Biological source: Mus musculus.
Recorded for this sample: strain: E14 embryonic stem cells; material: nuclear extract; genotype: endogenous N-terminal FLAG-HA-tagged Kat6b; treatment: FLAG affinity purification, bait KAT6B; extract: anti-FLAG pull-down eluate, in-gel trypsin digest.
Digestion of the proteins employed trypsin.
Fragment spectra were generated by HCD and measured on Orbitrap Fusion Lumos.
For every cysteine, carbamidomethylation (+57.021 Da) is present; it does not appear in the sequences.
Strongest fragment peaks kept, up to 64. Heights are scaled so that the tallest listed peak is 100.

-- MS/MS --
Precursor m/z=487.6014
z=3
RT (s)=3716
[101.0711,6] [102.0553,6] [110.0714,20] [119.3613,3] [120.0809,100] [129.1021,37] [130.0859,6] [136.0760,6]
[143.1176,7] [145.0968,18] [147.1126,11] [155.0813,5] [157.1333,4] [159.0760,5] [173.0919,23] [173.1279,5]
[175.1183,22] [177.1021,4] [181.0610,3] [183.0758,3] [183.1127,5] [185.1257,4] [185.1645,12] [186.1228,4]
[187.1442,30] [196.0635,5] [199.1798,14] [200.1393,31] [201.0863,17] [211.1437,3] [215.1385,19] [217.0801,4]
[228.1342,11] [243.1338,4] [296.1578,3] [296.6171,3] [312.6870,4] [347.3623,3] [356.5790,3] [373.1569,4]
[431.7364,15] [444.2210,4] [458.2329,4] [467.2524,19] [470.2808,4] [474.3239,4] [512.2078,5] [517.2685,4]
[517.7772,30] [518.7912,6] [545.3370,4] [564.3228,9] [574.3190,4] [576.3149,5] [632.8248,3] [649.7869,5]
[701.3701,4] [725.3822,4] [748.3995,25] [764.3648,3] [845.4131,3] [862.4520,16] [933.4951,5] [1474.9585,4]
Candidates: {"EALITASETLKER": "99%"}
Mods: none
Molecular formula: C62H109N17O23
Monoisotopic mass: 1459.7882 Da
Error: -4.0 ppm
Intensity explained: 25%
Cleavages seen: 7 of 12
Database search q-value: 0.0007
From protein: Structural maintenance of chromosomes protein 4 (Smc4, Q8CG47)
Location: 523-535
Species: Mus musculus
Residues whose order the peaks leave open: E1-A2, S7-T9, L10-E12
Fragment annotation: a1 = 102.06, a2 = 173.09, y1 = 175.12, b2-18 = 183.08, b2 = 201.09, b3-18 = 296.16, y7(2+) = 431.74, y8(2+) = 467.25, y9(2+) = 517.78, y4 = 545.34, y10(2+) = 574.32, y7 = 862.45, y8 = 933.50